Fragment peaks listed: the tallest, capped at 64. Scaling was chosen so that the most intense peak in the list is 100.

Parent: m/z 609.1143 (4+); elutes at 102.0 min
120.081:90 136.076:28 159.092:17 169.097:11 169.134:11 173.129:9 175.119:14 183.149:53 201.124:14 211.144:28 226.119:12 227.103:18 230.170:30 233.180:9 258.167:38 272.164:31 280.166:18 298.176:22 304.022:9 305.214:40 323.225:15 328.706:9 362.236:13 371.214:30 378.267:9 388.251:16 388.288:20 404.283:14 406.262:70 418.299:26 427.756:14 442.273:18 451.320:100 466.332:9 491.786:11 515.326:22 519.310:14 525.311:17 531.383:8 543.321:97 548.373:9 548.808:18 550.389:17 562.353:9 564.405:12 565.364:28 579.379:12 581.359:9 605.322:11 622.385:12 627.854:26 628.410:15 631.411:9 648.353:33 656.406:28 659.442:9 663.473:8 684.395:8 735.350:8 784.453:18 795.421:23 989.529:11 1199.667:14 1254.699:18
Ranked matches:
* [TMTpro]-THLPLSLLPQSLLDQK[TMTpro], carrying a sodium ion in place of a proton (+21.982 Da) at an undetermined site, probability 90%
Fragment matches:
120.081 90 ?
136.076 28 ?
159.092 17 ?
169.097 11 ?
169.134 11 ?
173.129 9 ?
175.119 14 ?
183.149 53 ?
201.124 14 ?
211.144 28 ?
226.119 12 ?
227.103 18 ?
230.170 30 ?
233.180 9 ?
258.167 38 ?
272.164 31 b2²⁺
280.166 18 internal PLS-H2O
298.176 22 internal PLS
304.022 9 ?
305.214 40 cleaved tag
323.225 15 ?
328.706 9 b3²⁺
362.236 13 ?
371.214 30 ?
378.267 9 a1
388.251 16 ?
388.288 20 ?
404.283 14 ?
406.262 70 b1
418.299 26 ?
427.756 14 ?
442.273 18 ?
451.320 100 y1
466.332 9 ?
491.786 11 ?
515.326 22 a2
519.310 14 ?
525.311 17 b2-H2O
531.383 8 ?
543.321 97 b2
548.373 9 ?
548.808 18 ?
550.389 17 ?
562.353 9 y2-NH3
564.405 12 ?
565.364 28 ?
579.379 12 y2
581.359 9 ?
605.322 11 ?
622.385 12 ?
627.854 26 y8²⁺
628.410 15 a3
631.411 9 ?
648.353 33 ?
656.406 28 b3
659.442 9 ?
663.473 8 ?
684.395 8 y9²⁺
735.350 8 ?
784.453 18 y11²⁺
795.421 23 ?
989.529 11 ?
1199.667 14 ?
1254.699 18 y8

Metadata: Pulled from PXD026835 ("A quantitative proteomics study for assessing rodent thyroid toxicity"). The sample material stems from Rattus norvegicus. Sample details: strain: Wistar (RjHan:WI), male; material: liver; fraction: 1. The protein sample was treated with trypsin for digestion. Mass spectrometer Q Exactive HF, fragmentation HCD.